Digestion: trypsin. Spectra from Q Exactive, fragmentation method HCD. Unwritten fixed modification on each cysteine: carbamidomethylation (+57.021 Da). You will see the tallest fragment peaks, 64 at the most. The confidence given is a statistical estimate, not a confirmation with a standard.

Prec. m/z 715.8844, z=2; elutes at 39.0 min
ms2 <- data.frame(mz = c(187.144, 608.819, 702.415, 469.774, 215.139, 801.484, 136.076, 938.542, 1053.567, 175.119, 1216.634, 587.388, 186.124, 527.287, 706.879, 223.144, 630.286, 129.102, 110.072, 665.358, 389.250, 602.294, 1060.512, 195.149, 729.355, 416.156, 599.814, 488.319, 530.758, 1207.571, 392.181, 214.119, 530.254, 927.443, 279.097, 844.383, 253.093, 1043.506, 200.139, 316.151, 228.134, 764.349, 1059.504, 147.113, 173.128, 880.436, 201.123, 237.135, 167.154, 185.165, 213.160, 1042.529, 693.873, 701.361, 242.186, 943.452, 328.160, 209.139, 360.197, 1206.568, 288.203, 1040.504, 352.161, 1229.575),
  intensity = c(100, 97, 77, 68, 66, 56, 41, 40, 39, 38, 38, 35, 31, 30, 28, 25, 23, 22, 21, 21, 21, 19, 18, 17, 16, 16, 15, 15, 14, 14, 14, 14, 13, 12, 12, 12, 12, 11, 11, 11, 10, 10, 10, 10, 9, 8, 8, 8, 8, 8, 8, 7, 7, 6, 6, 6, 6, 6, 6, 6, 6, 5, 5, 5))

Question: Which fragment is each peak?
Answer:
mz,ion
175.119,y1
288.203,y2
389.250,y3
488.319,y4
587.388,y5
702.415,y6
801.484,y7
938.542,y8
469.774,y8++
1053.567,y9
527.287,y9++
1216.634,y10
608.819,y10++
665.358,y11++
215.139,b2
630.286,b5
729.355,b6
844.383,b7
943.452,b8
1042.529,b9
599.814,y10-H2O++
187.144,a2
602.294,a5
701.361,a6
706.879,precursor-H2O++
173.128,int(VT-CO)
201.123,int(VT)
209.139,int(HV-CO)
237.135,int(HV)
253.093,int(DH)
279.097,int(YD)
352.161,int(DHV)
392.181,int(LYD)
416.156,int(YDH)
110.072,imm H
136.076,imm Y

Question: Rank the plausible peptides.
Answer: TLYDHVDVVTIR
Conf.: 99%

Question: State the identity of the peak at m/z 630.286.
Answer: m/z 630.286 is b5: the first 5 residues (TLYDH), charge 1+.

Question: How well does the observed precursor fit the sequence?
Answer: The calculated m/z comes out at 715.8855, for an error of -1.6 ppm.

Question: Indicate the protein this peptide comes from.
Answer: Isocitrate dehydrogenase [NAD] subunit, mitochondrial (PSYICH_LOCUS1869, A0A9P0CB02), residues 157 to 168.